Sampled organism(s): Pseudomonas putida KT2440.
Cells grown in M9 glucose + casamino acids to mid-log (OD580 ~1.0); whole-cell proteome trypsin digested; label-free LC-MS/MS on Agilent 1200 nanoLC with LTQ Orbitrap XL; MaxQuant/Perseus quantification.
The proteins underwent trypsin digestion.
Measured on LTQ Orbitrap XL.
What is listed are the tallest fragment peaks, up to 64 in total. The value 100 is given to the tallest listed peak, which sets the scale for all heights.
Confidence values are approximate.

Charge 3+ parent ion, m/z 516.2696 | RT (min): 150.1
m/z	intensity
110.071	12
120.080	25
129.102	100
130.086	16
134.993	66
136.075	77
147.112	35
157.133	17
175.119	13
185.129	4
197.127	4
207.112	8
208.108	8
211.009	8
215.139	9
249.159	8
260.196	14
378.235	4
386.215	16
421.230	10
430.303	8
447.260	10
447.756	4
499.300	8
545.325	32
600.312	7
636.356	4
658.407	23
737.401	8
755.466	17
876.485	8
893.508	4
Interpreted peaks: immonium H = 110.071, immonium Y = 136.075, a2 = 157.133, y1 = 175.119, b2 = 185.129, y3 = 386.215, y4 = 499.300, y10++ = 600.312, y5 = 636.356, y6 = 737.401
Peptide call: LAYYDALTHLPNR, 99%
Modified residues: none; Molecular formula: C71H107N19O20; Monoisotopic mass: 1545.7940 Da; Precursor mass error: -4.5 ppm; Matched intensity: 29%; Cleavages seen: 7 of 12; From protein: cyclic-guanylate-specific phosphodiesterase (PP_0672, Q88Q26); Protein positions: 840-852; Precursor neutral mass: 1545.787 Da; Order taken from the database: L1-A2, Y4-L7, P11-N12